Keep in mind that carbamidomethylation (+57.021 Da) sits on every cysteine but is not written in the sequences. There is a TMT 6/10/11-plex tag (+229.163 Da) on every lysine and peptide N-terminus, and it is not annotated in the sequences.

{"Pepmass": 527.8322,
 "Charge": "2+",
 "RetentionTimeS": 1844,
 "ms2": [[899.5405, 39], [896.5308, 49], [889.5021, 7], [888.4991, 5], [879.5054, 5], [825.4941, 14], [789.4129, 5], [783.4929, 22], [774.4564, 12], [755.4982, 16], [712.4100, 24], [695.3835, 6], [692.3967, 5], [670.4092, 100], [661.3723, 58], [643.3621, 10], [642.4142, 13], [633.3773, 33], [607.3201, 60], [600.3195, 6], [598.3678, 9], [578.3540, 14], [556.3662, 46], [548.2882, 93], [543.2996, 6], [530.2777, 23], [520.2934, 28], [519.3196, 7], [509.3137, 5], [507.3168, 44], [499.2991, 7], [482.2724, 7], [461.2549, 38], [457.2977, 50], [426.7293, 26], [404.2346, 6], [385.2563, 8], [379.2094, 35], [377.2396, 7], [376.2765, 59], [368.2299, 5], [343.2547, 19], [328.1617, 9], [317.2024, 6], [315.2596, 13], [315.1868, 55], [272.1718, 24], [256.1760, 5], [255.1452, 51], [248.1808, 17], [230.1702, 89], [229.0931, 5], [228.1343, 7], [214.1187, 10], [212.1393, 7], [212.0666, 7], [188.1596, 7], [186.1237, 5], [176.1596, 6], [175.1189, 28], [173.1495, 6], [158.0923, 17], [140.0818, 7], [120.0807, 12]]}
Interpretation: LNVNLPR
How sure: confident, 99%
Modified residues: only the fixed ones
Mass error: +0.1 ppm
Share of listed intensity explained: 40%
Cleavages seen: 6 of 6
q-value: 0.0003
Observed mass: 1053.650 Da
Residues whose order the peaks leave open: none
Peak identities:
- y1-NH3+, 158.0923
- y1+, 175.1189
- whole tag, 230.1702
- y2-NH3+, 255.1452
- y2+, 272.1718
- a1+, 315.2596
- internal NVN, 328.1617
- b1+, 343.2547
- y3-NH3+, 368.2299
- y3+, 385.2563
- b2+, 457.2977
- y4-NH3+, 482.2724
- y4+, 499.2991
- p-NH3++, 519.3196
- b3+, 556.3662
- y5+, 598.3678
- a4+, 642.4142
- b4+, 670.4092
- y6-NH3+, 695.3835
- y6+, 712.4100
- a5+, 755.4982
- b5+, 783.4929

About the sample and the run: The biological material was derived from Rattus norvegicus. Experimental condition: material: whole brain. The digest was prepared with trypsin. MS instrument: Orbitrap Fusion | fragmentation: HCD.